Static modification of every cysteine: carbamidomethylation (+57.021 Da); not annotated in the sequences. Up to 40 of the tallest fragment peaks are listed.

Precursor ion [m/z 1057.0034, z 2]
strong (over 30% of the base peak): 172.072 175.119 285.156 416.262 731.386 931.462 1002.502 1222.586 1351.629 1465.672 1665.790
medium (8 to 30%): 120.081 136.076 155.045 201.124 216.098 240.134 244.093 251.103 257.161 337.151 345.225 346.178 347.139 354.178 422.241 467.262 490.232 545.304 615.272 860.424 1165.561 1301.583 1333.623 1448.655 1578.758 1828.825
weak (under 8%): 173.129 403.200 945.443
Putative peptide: GNIYSINEGYAAEWEAGLR (firm)
PTMs: none; Monoisotopic mass: 2111.9912 Da; Error: +0.5 ppm; Matched intensity: 85%; Measured neutral mass: 2111.992 Da
Marked peaks: y1 +R = 175.12, y3 +GL = 345.23, y4 +A = 416.26, y5 +E = 545.30, y6 +W = 731.39, y7 +E = 860.42, y8 +A = 931.46, y9 +A = 1002.50, y10 +Y = 1165.56, y11 +G = 1222.59, y12 +E = 1351.63, y13 +N = 1465.67, y14 +I = 1578.76, y15 +S = 1665.79, b2 +GN = 172.07, b3 +I = 285.16, y12-H2O = 1333.62, y13-NH3 = 1448.66, b2-NH3 = 155.05, a3 = 257.16, int SI-CO = 173.13, int SI = 201.12, int NE-CO = 216.10, int NE = 244.09, int YS = 251.10, Y immonium = 136.08

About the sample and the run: Species in the dataset: Spodoptera frugiperda and Trichoplusia ni. Experimental condition: strain: Sf21; material: cells; extract: tryptic peptides, high pH reversed-phase prefractionated; method: MaxQuant Andromeda peak list, HCD FTMS. The digesting enzyme was trypsin. Fragment m/z values are singly charged equivalents where a charge could be assigned, and as recorded otherwise.